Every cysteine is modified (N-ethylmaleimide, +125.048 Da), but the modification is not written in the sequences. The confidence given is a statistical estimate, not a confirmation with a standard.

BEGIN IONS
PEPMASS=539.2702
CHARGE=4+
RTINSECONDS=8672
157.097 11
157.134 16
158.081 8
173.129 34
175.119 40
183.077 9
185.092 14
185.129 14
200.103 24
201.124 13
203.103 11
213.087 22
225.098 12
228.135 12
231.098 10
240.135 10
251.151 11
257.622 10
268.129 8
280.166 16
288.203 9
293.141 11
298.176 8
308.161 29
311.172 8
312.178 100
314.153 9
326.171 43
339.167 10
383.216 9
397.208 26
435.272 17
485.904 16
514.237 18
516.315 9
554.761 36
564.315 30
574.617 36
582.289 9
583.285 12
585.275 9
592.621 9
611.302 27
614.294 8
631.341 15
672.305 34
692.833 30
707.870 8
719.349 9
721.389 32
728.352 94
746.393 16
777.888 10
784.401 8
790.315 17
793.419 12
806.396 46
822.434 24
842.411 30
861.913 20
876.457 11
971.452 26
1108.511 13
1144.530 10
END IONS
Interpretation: ETLAQGVAYLHEGLSASDHR
Match confidence: near certain, 99%
Mods: none
Formula: C92H144N28O32
Calculated monoisotopic mass: 2153.0501 Da
Precursor error: +0.7 ppm
Matched intensity: 66%
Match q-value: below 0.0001
Neutral mass: 2153.052 Da
Order not shown by the fragments: E1-T2, L3-Q5, G13-L14, S17-D18
Fragment matches: [(312.178, "y2"), (728.352, "y13++"), (806.396, "y15++"), (326.171, "b3-H2O"), (175.119, "y1"), (554.761, "y10++"), (173.129, "int(LS-CO)"), (672.305, "y6"), (842.411, "y8"), (692.833, "y12++"), (611.302, "y11++"), (971.452, "y9"), (397.208, "b4-H2O"), (200.103, "int(AQ)"), (213.087, "b2-H2O"), (861.913, "y16-NH3++"), (514.237, "y4"), (485.904, "y13+++"), (157.134, "int(LA-CO)"), (185.129, "int(LA)"), (1108.511, "y10"), (201.124, "int(LS)"), (228.135, "int(GVA)"), (203.103, "a2"), (157.097, "int(GV)"), (293.141, "y5++"), (251.151, "int(LH)"), (231.098, "b2"), (257.622, "y4++"), (777.888, "y14++"), (582.289, "b6-H2O"), (585.275, "y5"), (719.349, "y13-H2O++")]

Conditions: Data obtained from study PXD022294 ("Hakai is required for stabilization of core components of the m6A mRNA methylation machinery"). The sample under study is from Drosophila melanogaster. Conditions of this sample: strain: S2R+; material: cells; genotype: control knockdown (lacZ dsRNA). The digesting enzyme was trypsin. Recorded with HCD fragmentation (instrument: Q Exactive Plus).